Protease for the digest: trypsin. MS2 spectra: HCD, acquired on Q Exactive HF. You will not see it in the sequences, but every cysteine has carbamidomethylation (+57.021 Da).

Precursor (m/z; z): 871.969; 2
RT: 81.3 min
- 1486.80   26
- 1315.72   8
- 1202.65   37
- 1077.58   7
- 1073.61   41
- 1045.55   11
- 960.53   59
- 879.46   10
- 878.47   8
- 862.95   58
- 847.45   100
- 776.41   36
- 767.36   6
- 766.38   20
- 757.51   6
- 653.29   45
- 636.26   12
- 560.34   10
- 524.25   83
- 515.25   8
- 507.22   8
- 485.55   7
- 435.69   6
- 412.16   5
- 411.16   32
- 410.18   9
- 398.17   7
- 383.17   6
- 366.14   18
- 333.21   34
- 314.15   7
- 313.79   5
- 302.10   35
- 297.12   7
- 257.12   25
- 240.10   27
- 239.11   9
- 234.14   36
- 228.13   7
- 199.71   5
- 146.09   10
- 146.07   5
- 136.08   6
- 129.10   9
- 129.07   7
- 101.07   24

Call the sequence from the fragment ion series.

The precursor ion (m/z 871.969, charge 2+) has a neutral mass of 1741.923 Da.

y ions: C-terminus first, starting mass water plus a proton (19.018):
y2 234.14: +215.12 = a gap that could be K + S
y3 333.21: +99.07 = V
y5 560.34: +227.13 = a gap that could be A + R, or L/I + N, or Q + V
y7 776.41: +216.07 = a gap that could be D + T, or E + S
y8 847.45: +71.04 = A
y9 960.53: +113.08 = L/I
y10 1073.61: +113.08 = L/I
y11 1202.65: +129.04 = E
y12 1315.72: +113.07 = L/I
y14 1486.80: +171.08 = a gap that could be G + N
Subtract the last y ion from the whole peptide (MH+): 256.13 = possibly Q + Q

From the N-terminus, the b series, with one proton (1.007) as its origin:
b2 257.12: +256.11 = possibly Q + Q
b3 314.15: +57.03 = G

The complement of y 1315.72 lies 114.07 from b 314.15: N

That gives [gap 256.11]GNLELLA[gap 216.07][gap 227.13]V[gap 215.12]; these steps do not settle the rest. Each L may be isoleucine.

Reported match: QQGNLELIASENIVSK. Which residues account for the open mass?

- QQ: calculated 256.117, observed 256.11
- SE: calculated 216.075, observed 216.07
- NI: calculated 227.127, observed 227.13
- SK: calculated 215.127, observed 215.12
The peptide's calculated mass is 1741.921 Da.

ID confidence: 99%
Fragment annotation:
a1 101.07
y1-H2O 129.10
int NL 228.13
y2 234.14
b2-H2O 239.11
b2-NH3 240.10
b2 257.12
b3-NH3 297.12
b3 314.15
y3 333.21
b4-H2O 410.18
b4-NH3 411.16
b5-NH3 524.25
y5 560.34
b6-NH3 653.29
b7-NH3 766.38
y7 776.41
y8 847.45
precursor-H2O^2+ 862.95
b8-H2O 878.47
b8-NH3 879.46
y9 960.53
y10 1073.61
y11 1202.65
y12 1315.72
y14 1486.80